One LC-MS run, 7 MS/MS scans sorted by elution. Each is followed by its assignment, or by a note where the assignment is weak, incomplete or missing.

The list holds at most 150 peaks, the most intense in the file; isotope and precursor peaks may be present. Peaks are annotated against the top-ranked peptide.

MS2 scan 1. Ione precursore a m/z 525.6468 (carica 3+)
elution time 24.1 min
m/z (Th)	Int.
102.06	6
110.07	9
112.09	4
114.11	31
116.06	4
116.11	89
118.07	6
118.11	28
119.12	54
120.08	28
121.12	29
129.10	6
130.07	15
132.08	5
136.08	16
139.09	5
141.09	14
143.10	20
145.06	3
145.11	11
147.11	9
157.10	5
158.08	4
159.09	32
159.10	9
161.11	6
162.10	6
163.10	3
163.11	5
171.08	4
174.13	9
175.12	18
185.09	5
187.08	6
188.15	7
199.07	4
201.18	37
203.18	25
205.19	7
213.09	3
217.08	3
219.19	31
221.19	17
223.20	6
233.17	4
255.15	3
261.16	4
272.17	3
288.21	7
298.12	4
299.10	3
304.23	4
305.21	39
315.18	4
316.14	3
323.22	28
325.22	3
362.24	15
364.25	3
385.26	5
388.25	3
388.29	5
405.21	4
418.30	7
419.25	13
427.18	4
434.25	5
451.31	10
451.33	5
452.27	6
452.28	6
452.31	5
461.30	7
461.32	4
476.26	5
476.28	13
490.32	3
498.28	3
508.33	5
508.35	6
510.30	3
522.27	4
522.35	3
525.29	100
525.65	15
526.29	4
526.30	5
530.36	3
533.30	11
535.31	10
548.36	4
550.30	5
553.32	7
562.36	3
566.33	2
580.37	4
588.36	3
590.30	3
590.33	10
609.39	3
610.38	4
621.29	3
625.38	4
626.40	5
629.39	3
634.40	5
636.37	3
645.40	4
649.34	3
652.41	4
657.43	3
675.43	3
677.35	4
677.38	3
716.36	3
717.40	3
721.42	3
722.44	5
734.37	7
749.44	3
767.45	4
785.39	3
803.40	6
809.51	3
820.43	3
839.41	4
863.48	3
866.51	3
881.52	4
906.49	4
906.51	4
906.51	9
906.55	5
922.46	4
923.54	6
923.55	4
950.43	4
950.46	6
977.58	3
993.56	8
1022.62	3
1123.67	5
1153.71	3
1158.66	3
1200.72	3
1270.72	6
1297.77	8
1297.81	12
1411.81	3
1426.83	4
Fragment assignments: 175.12: y1, 288.21: y2, 385.26: y3, 923.54: y8, 1022.62: y9, 1123.67: y10, 452.28: b1, 652.41: b3, 625.38: y5-NH3, 722.44: y6-NH3, 906.51: y8-NH3, 553.32: y10-H2O++, 535.31: b2-H2O, 634.40: b3-H2O, 1270.72: b9-NH3, 525.65: p+++, 112.09: immonium R-NH3, 305.21: whole tag, 114.11: reporter ion, 116.11: reporter ion, 118.11: reporter ion, 119.12: reporter ion, 121.12: reporter ion
Rank 1: (+304.21)-FTVPSPTRPIR
Reliability: 70%

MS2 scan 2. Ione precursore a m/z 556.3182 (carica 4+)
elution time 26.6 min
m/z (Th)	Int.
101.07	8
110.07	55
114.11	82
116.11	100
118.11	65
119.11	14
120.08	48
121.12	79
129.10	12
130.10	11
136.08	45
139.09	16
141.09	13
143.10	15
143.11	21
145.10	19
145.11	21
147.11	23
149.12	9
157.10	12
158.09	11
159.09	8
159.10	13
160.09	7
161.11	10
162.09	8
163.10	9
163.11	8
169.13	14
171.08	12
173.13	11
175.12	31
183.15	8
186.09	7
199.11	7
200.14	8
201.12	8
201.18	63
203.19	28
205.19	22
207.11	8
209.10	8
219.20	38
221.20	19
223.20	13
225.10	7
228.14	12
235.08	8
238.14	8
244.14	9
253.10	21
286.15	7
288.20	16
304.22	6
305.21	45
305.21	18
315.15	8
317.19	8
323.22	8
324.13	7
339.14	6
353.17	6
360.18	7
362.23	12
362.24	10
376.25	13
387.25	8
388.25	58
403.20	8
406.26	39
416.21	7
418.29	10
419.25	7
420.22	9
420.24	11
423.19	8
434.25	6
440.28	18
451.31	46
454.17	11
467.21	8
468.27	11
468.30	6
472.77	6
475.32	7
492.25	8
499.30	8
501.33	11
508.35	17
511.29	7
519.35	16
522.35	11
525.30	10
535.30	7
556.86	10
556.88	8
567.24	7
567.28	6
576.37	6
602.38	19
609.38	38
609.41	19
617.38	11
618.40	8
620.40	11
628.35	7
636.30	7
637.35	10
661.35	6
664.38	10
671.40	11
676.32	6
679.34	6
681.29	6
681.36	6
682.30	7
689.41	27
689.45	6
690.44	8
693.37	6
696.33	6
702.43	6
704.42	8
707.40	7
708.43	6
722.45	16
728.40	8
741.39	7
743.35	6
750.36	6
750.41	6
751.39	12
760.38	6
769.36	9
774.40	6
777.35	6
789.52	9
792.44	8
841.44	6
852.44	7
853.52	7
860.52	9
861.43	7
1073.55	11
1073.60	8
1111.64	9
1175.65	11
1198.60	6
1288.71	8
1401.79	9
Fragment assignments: 451.31: y1, 508.35: y2, 609.38: y3, 1175.65: y8, 1288.71: y9, 406.26: b1, 519.35: b2, 620.40: b3, 693.37: y10-NH3++, 501.33: b2-H2O, 602.38: b3-H2O, 689.41: b4-H2O, 1111.64: p++, 110.07: immonium H, 305.21: whole tag, 114.11: reporter ion, 116.11: reporter ion, 118.11: reporter ion, 119.11: reporter ion, 121.12: reporter ion
Rank 1: (+304.21)-TITSLNLDSNHITGK(+304.21)
Reliability: 75%

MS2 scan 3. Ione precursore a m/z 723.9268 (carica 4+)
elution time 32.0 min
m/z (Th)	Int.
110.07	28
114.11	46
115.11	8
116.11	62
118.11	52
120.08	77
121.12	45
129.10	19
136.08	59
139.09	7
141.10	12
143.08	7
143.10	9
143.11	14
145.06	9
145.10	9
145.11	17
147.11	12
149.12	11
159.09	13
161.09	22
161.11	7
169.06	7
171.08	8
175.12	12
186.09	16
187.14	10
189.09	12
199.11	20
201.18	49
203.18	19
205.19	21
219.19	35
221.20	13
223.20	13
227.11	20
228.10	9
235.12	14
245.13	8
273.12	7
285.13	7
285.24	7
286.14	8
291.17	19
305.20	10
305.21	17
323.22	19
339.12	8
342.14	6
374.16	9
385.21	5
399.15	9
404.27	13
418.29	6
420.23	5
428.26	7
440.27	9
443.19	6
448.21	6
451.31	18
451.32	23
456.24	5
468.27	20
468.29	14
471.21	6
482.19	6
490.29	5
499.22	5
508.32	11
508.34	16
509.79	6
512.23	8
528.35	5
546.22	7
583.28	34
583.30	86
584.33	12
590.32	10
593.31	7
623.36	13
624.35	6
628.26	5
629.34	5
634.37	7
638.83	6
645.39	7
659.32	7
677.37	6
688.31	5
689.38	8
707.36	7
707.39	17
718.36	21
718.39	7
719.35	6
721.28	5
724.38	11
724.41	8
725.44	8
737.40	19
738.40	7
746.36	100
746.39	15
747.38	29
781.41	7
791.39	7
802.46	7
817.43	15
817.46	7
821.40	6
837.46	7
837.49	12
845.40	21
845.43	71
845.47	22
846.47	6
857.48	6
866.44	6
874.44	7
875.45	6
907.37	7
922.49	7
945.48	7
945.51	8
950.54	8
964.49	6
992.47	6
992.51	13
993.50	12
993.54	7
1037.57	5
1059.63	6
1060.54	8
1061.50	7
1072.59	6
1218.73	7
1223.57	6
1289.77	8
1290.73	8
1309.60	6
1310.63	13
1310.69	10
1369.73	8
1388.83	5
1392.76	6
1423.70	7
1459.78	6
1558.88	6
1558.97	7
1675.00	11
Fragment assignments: -
Rank 1: unassigned

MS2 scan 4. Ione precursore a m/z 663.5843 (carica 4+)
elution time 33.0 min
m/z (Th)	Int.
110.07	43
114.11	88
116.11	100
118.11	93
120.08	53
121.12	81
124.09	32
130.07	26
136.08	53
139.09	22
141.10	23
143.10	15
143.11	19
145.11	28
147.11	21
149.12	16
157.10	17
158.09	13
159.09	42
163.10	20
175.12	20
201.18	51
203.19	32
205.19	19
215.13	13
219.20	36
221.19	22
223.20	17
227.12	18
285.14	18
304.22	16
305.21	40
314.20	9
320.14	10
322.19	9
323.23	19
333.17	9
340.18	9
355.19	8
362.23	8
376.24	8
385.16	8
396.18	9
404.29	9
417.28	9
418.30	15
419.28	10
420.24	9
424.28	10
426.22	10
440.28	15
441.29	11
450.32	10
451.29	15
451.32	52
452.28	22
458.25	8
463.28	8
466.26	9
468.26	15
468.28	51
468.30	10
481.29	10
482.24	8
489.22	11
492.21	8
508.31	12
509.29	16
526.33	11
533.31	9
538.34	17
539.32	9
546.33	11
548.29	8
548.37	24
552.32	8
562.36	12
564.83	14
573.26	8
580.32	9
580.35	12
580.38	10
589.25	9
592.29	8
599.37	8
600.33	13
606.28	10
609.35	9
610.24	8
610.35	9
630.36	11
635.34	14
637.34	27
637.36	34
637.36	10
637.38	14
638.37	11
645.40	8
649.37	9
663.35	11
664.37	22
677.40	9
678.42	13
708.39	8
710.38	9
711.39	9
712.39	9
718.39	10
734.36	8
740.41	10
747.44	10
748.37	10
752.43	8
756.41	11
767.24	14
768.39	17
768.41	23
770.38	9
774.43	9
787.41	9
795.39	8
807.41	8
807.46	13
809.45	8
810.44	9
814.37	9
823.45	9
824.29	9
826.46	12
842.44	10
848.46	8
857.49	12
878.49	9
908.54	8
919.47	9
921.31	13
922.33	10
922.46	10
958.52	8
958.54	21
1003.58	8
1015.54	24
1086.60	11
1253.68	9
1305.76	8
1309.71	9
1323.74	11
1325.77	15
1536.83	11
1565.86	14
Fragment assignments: -
Rank 1: unassigned

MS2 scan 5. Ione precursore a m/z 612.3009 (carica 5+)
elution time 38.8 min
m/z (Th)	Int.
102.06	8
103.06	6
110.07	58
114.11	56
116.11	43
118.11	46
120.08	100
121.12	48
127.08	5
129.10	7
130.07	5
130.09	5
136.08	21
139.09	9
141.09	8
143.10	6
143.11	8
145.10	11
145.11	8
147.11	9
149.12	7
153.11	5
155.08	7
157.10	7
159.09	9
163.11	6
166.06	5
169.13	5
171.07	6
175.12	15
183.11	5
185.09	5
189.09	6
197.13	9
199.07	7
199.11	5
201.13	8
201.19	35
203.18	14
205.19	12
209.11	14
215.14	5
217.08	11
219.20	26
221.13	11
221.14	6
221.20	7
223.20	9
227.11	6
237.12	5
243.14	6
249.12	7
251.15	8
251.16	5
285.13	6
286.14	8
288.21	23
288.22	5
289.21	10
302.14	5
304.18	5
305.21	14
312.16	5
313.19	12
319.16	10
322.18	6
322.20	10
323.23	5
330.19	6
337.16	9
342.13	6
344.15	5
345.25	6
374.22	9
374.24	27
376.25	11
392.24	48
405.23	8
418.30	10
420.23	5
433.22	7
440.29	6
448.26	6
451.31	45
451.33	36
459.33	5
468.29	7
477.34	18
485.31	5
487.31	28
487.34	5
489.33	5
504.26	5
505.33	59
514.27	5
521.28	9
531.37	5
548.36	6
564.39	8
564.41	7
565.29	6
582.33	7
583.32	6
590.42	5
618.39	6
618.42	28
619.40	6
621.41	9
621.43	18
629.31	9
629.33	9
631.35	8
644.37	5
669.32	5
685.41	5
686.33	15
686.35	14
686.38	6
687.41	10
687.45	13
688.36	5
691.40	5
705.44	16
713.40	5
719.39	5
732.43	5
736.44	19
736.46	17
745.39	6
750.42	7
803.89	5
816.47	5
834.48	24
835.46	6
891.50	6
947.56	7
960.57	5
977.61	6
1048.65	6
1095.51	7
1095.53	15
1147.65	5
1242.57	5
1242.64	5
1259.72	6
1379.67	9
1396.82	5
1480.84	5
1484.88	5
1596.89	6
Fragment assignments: 175.12: y1, 288.21: y2, 629.33: y5, 686.35: y6, 468.29: b1, 582.33: b2, 719.39: b3, 1095.51: b6, 1379.67: b8, 803.89: b10++, 514.27: y4-H2O, 669.32: y6-NH3, 565.29: b2-NH3, 440.29: a1, 691.40: a3, 102.06: immonium E, 110.07: immonium H, 136.08: immonium Y, 305.21: whole tag, 114.11: reporter ion, 116.11: reporter ion, 118.11: reporter ion, 121.12: reporter ion, 289.21: y2 iso1
Rank 1: (+304.21)-YNHDFNFHINYGDLGFLGPEDLR
Reliability: 50%

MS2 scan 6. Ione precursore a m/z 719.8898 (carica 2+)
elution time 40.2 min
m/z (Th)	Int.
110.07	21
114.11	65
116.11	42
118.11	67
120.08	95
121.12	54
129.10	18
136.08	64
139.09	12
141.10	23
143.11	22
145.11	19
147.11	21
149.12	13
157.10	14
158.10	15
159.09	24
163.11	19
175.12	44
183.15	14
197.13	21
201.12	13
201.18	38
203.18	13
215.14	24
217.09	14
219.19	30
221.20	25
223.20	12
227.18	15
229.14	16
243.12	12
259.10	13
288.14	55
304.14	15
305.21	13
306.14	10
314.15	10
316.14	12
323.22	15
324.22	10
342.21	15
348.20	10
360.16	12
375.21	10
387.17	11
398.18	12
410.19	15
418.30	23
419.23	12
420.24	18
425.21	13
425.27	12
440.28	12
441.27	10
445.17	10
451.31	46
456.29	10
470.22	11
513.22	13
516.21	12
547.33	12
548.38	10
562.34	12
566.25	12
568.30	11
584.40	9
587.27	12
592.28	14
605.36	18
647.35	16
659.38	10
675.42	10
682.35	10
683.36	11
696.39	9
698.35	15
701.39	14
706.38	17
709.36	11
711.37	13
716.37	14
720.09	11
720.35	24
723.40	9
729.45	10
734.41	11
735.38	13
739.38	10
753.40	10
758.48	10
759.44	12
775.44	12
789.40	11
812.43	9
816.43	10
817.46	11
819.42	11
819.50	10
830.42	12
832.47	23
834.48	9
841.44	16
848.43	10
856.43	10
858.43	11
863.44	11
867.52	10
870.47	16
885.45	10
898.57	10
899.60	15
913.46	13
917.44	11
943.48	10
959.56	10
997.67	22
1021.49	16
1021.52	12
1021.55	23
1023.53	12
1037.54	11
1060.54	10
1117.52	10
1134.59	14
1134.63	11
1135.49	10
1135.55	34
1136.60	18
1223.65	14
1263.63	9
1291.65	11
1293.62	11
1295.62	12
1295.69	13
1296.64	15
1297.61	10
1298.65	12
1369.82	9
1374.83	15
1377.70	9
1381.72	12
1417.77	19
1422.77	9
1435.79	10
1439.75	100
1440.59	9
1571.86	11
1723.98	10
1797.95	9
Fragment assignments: -
Rank 1: no confident match

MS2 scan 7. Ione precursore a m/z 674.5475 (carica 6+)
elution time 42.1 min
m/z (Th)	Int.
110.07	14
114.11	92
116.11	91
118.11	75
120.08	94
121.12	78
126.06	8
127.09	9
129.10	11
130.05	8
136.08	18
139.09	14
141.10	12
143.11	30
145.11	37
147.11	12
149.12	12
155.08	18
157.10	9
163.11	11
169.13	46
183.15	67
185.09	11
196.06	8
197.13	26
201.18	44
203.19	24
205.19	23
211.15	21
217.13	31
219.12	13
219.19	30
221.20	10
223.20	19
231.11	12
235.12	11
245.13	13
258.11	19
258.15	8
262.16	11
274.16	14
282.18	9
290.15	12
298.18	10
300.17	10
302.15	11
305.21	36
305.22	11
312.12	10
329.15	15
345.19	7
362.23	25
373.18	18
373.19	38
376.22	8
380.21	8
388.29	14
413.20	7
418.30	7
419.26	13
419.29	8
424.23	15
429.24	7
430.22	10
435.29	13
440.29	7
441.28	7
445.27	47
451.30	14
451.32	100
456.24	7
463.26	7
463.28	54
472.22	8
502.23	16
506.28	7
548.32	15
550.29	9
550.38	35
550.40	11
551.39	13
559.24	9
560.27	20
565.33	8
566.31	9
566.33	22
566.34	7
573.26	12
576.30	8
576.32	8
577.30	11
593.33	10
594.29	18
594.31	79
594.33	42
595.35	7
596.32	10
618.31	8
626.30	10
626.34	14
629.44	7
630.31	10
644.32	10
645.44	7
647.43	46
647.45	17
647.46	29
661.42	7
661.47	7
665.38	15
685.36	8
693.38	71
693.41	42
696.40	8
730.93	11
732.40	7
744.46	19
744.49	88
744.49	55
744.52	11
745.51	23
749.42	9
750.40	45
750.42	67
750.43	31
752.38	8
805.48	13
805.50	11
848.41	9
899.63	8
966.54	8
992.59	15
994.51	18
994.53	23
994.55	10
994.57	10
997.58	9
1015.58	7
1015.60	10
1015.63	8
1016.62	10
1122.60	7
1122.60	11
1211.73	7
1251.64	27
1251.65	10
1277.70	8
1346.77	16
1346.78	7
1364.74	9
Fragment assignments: -
Rank 1: no peptide assigned

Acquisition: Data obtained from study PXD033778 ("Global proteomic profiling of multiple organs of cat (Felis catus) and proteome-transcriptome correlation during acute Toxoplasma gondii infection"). The material is from Felis catus. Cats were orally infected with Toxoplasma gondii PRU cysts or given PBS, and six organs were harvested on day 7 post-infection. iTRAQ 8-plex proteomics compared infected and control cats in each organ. Sample details: time: 7 days post-infection. The proteins had been digested by trypsin. Mass spectrometer: TripleTOF 5600.